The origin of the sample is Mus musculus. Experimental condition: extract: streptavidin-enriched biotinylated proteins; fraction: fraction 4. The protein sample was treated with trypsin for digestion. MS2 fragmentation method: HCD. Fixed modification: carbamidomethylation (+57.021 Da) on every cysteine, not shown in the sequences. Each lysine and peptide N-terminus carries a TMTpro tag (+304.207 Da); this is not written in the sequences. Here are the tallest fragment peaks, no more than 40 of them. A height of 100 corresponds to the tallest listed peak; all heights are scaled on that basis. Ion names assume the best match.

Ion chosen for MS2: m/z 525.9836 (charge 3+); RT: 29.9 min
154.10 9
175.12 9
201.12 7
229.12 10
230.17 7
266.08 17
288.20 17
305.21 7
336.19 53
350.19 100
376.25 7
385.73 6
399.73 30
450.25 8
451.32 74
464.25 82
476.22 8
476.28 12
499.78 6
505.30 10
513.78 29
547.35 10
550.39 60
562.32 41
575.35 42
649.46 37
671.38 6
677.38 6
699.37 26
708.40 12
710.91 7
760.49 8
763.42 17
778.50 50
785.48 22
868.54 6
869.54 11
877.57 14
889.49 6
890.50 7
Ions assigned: y1 (451.32), y2 (550.39), y3 (649.46), y4 (778.50), y5 (877.57), b1 (376.25), b2 (505.30), b3 (562.32), b4 (699.37), b4 2+ (350.19), b5 2+ (399.73), b6 2+ (464.25), b7 2+ (513.78), y4-H2O (760.49), a4 (671.38), int(VE-CO) (201.12), int(VE) (229.12), intact tag (305.21)
First choice: AEGHVEVVK
Assignment confidence: very strong, 99%
Modified residues: only the fixed ones; Elemental formula: C58[13C]14H120N14[15N]4O20; Matched intensity: 67%; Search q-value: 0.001; Protein match: Glutaminase kidney isoform, mitochondrial (Gls, D3Z7P3); Position in protein: 600-608; Specificity: one end was not made by the enzyme; Order not shown by the fragments: none